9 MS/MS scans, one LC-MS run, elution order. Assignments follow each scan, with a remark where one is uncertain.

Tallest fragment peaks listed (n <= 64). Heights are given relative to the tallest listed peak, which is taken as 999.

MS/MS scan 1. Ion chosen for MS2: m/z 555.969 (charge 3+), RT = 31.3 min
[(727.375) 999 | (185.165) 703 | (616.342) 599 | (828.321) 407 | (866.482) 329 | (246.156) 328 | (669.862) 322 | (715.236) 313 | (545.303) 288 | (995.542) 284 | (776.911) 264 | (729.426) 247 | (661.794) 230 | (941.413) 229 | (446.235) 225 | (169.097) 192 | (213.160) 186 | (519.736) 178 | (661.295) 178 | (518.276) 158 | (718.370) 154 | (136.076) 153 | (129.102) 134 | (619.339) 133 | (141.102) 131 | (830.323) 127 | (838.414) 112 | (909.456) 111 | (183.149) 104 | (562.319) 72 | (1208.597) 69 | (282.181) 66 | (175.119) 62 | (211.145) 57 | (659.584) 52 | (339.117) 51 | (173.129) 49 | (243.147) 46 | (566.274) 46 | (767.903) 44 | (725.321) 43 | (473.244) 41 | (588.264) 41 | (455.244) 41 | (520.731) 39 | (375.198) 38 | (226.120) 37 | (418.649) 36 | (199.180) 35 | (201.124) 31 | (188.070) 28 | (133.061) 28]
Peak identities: 175.119 y1, 246.156 y2, 375.198 y3, 446.235 y4, 545.303 y5, 616.342 y6, 729.426 y7, 866.482 y8, 995.542 y9, 562.319 y10^2, 619.339 y11^2, 669.862 y12^2, 727.375 y13^2, 776.911 y14^2, 518.276 y14^3, 213.160 b2, 718.370 y13-H2O^2, 767.903 y14-H2O^2, 185.165 a2, 243.147 int. NK
First choice: IVDTNKEHLAVAEAR
Posterior probability: 99%
Matched intensity: 62% | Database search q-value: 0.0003 | Observed mass: 1664.885 Da | Order taken from the database: none

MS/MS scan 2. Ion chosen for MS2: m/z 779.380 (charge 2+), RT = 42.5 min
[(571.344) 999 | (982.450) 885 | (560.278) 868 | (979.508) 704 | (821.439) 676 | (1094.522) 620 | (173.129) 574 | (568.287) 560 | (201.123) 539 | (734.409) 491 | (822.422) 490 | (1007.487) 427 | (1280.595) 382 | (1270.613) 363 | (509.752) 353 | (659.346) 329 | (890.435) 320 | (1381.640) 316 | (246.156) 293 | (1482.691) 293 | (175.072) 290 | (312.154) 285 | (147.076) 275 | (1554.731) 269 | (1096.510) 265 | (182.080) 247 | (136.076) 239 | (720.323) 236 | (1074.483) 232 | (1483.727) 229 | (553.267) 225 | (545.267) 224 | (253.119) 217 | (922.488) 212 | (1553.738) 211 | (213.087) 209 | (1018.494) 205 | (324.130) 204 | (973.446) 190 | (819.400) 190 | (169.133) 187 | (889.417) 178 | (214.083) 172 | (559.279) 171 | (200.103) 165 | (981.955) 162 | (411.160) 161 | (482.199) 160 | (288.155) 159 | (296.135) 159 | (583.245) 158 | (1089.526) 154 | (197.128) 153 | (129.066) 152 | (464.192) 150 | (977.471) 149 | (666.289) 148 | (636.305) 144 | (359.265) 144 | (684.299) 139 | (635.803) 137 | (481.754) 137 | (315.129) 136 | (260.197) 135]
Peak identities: 182.080 y1, 253.119 y2, 1074.483 y9, 1270.613 y11, 635.803 y11^2, 201.123 b2, 288.155 b3, 1007.487 b9, 1089.526 b10-NH3, 545.267 b10-NH3^2, 173.129 a2, 136.076 Imm-Y, 636.305 y11^2 M+1
First choice: SLSPVEQEHVAQAY
Posterior probability: 70%
Observed mass: 1556.745 Da

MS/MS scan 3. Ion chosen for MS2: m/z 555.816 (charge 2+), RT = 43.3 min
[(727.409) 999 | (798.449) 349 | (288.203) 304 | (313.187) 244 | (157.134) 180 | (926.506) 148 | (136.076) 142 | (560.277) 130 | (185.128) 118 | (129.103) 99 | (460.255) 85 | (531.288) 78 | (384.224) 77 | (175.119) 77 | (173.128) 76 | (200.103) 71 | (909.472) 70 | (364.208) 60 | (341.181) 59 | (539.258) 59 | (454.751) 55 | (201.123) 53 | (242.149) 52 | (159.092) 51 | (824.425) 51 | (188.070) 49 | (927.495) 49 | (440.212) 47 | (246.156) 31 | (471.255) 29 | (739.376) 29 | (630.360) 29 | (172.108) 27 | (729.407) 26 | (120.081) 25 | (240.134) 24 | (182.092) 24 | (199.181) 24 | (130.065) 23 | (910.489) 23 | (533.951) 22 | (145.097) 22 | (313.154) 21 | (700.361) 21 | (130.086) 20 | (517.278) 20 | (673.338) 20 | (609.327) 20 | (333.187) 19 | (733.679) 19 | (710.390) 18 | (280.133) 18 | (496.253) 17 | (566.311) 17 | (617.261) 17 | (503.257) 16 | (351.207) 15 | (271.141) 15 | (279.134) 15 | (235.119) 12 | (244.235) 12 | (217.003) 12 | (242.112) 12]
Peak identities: 175.119 y1, 288.203 y2, 460.255 y4, 531.288 y5, 630.360 y6, 727.409 y7, 364.208 y7^2, 798.449 y8, 926.506 y9, 185.128 b2, 313.187 b3, 384.224 b4, 909.472 y9-NH3, 454.751 y9-H2O^2, 157.134 a2, 172.108 int. QA-CO, 200.103 int. QA, 242.149 int. LQ, 440.212 int. PVAGD
First choice: ALQAPVAGDLR
Posterior probability: 99%
Matched intensity: 68% | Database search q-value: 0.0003 | Observed mass: 1109.617 Da | Order taken from the database: A1-L2, G8-D9

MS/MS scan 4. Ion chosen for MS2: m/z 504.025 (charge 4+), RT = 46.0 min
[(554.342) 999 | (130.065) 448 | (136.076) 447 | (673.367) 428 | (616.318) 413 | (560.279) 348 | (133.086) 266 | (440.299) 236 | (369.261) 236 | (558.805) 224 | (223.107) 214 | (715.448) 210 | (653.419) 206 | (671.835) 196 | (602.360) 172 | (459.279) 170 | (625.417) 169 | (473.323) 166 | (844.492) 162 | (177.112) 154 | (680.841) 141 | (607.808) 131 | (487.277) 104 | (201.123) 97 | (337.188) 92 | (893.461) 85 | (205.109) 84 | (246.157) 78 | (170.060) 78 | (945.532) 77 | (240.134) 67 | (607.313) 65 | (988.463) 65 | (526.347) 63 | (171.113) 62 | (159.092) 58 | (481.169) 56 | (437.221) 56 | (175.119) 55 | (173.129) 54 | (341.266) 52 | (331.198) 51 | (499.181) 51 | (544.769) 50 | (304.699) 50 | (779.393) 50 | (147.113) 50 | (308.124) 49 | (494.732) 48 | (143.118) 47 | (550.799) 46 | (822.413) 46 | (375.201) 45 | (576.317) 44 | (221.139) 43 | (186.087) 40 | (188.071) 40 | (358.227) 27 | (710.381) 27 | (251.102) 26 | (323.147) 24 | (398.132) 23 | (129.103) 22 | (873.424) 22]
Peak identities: 147.113 y1, 473.323 y4, 602.360 y5, 715.448 y6, 358.227 y6^2, 844.492 y7, 945.532 y8, 558.805 y10^2, 616.318 y11^2, 680.841 y12^2, 369.261 b3, 440.299 b4, 554.342 b5, 129.103 y1-H2O, 607.313 y11-H2O^2, 607.808 y11-NH3^2, 671.835 y12-H2O^2, 341.266 a3, 526.347 a5, 143.118 int. VA-CO, 171.113 int. VA, 186.087 int. AN
First choice: RLVANVEN[Deamidated]GNTELEGLRK
Posterior probability: 90%
Matched intensity: 45% | Observed mass: 2012.071 Da | Order taken from the database: R1-V3, G9-N10, G15-R17

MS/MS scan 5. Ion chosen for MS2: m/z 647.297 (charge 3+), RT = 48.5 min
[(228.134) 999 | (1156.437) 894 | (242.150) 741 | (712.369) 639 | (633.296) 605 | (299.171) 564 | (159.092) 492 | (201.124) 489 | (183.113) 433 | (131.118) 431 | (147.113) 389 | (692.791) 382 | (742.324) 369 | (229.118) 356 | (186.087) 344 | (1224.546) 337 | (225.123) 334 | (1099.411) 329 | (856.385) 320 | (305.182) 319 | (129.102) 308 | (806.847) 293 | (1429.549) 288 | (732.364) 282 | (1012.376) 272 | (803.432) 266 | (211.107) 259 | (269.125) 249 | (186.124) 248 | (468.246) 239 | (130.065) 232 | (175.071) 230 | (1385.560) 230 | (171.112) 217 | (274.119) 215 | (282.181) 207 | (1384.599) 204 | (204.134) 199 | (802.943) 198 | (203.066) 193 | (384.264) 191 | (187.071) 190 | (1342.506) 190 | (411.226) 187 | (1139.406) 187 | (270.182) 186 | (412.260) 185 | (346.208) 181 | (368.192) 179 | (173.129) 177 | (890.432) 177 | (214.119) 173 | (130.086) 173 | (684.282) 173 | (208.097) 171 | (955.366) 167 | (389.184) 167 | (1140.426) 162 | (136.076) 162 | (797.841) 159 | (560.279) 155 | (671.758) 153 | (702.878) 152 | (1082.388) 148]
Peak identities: 147.113 y1, 204.134 y2, 305.182 y3, 468.246 y4, 712.369 y6, 1224.546 y10, 692.791 y11^2, 742.324 y12^2, 806.847 y13^2, 856.385 y14^2, 228.134 b2, 129.102 y1-H2O, 130.086 y1-NH3, 186.124 y2-H2O, 684.282 y11-NH3^2, 797.841 y13-H2O^2, 211.107 b2-NH3, 136.076 Imm-Y
First choice: INVEVC[Carbamidomethyl]SQC[Carbamidomethyl]HPFYTGK isolated at M+1
Posterior probability: 95%
Not ruled out: IN[Deamidated]VEVC[Carbamidomethyl]SQC[Carbamidomethyl]HPFYTGK (5%)
Matched intensity: 32% | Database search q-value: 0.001 | Observed mass: 1938.869 Da (M+1 peak) | Order taken from the database: I1-N2, S7-H10, P11-F12

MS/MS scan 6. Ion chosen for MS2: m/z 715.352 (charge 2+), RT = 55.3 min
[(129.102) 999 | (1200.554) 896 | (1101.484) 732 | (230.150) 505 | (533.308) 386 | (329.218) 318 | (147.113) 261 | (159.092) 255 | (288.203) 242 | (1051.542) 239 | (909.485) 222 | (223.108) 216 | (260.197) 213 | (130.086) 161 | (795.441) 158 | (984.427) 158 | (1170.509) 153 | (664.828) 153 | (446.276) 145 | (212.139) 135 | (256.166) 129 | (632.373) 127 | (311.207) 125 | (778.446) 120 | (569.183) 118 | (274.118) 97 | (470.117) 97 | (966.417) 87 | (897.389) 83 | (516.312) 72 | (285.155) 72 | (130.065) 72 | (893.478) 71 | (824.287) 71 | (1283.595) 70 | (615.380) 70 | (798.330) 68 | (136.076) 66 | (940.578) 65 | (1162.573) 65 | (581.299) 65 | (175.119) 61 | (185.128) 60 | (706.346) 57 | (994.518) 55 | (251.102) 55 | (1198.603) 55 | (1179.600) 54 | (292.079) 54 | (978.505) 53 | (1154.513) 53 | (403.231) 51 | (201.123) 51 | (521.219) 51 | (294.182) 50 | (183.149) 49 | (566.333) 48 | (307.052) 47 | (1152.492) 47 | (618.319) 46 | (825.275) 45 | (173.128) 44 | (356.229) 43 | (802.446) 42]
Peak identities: 175.119 y1, 288.203 y2, 403.231 y3, 516.312 y4, 615.380 y5, 778.446 y6, 893.478 y7, 994.518 y8, 1051.542 y9, 1179.600 y10, 251.102 b2, 1162.573 y10-NH3, 581.299 y10-H2O^2, 223.108 a2, 706.346 p-H2O^2, 136.076 Imm-Y
First choice: SYQGTDYVIDLR
Posterior probability: 99%
Matched intensity: 16% | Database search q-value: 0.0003 | Observed mass: 1428.689 Da | Order taken from the database: S1-Y2

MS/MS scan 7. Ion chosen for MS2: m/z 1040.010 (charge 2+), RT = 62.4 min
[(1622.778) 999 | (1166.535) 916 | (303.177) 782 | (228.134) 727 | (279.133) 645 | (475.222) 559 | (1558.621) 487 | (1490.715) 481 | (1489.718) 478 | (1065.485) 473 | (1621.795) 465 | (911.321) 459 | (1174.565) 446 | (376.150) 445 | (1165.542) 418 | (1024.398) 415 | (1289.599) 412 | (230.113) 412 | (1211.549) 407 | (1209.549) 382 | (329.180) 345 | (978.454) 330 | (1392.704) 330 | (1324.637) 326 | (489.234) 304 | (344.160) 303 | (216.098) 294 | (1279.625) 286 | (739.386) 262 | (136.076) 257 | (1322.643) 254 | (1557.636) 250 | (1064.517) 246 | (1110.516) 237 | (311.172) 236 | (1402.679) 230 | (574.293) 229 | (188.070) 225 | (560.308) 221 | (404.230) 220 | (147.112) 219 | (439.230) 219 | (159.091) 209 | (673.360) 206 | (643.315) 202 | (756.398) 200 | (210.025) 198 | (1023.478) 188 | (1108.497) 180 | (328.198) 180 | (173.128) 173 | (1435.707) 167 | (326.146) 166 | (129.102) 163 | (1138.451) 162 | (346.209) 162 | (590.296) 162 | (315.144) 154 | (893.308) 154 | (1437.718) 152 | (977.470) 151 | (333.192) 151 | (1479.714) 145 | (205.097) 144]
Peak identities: 303.177 y2, 475.222 y4, 574.293 y5, 673.360 y6, 1174.565 y11, 1289.599 y12, 1402.679 y13, 1489.718 y14, 489.234 b4, 346.209 a3, 136.076 Imm-Y, 1490.715 y14 M+1
First choice: LPYDVSLDGDDTIVVGDQR isolated at M+2
Posterior probability: 99%
Matched intensity: 22% | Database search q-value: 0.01 | Observed mass: 2078.005 Da (M+2 peak) | Order taken from the database: L1-D4, G9-I13, G16-D17, Q18-R19

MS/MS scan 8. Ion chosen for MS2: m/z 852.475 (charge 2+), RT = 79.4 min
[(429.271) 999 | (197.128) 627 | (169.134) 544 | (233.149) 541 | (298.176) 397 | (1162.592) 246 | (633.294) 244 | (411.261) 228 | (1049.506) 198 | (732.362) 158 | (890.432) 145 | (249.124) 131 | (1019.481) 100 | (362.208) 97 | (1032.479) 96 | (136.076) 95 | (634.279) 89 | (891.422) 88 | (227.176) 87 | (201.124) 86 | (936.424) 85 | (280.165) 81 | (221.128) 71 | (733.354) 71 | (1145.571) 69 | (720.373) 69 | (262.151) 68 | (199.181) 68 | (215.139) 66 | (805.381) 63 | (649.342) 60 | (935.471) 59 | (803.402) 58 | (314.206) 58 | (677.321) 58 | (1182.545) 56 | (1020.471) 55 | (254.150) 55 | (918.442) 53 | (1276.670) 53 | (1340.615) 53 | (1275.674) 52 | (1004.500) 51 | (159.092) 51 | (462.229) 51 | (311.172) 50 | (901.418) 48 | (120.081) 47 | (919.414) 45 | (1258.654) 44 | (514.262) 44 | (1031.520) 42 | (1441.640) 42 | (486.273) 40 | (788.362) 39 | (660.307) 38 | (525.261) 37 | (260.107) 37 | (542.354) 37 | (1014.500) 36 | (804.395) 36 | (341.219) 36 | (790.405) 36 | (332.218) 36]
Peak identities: 233.149 y2, 332.218 y3, 429.271 y4, 542.354 y5, 227.176 b2, 486.273 b4, 649.342 b5, 720.373 b6, 935.471 b8, 1049.506 b9, 1162.592 b10, 1275.674 b11, 215.139 y2-H2O, 314.206 y3-H2O, 411.261 y4-H2O, 918.442 b8-NH3, 1032.479 b9-NH3, 1145.571 b10-NH3, 1258.654 b11-NH3, 199.181 a2, 169.134 int. PV-CO, 197.128 int. PV, 201.124 int. VT, 260.107 int. MQ, 280.165 int. PVT-H2O, 298.176 int. PVT, 341.219 int. NLI, 136.076 Imm-Y, 1276.670 b11 M+1
First choice: LIMQYASQNLIPVTL
Posterior probability: 99%
Matched intensity: 67% | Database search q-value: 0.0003 | Observed mass: 1702.935 Da | Order taken from the database: M3-Q4, S7-Q8, T14-L15

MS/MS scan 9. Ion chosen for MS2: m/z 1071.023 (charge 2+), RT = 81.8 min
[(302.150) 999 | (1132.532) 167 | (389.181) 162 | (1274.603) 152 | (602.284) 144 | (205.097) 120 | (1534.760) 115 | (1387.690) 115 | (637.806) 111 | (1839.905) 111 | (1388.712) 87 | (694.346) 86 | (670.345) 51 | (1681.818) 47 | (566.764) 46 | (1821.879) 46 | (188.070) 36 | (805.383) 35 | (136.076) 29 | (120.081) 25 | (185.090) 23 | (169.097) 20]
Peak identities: 205.097 y1, 302.150 y2, 389.181 y3, 670.345 b6, 1132.532 b10, 566.764 b10^2, 602.284 b11^2, 1274.603 b12, 637.806 b12^2, 1387.690 b13, 694.346 b13^2, 1534.760 b14, 1681.818 b15, 1839.905 b17, 1821.879 b17-H2O, 185.090 int. SP, 120.081 Imm-F
First choice: RVTTPDEFADAALFFASPW
Posterior probability: 99%
Matched intensity: 92% | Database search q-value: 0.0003 | Observed mass: 2140.031 Da | Order taken from the database: R1-D6, E7-D10

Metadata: Protein digestion was performed with trypsin. Fragmentation: HCD; instrument: Q Exactive.